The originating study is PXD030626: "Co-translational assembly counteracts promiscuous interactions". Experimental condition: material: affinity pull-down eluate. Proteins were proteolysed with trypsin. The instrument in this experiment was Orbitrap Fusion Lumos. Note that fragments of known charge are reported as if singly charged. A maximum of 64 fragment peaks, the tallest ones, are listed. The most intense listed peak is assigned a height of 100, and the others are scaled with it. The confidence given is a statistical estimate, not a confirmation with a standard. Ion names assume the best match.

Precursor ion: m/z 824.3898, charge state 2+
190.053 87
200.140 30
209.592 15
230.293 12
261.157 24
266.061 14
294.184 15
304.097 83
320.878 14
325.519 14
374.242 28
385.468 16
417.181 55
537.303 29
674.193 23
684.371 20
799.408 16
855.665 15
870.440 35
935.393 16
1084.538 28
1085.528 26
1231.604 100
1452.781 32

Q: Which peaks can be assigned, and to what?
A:
y2: 261.157
y3: 374.242
y4: 537.303
y5: 684.371
y6: 799.408
y7: 870.440
y9: 1084.538
y10: 1231.604
b1: 190.053
b2: 304.097
b3: 417.181

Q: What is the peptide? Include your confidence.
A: [+42.0106]-M[+15.9949]NLFDVADFYINK (confidence 99%)

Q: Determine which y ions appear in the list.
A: y2, y3, y4, y5, y6, y7, y9 and y10.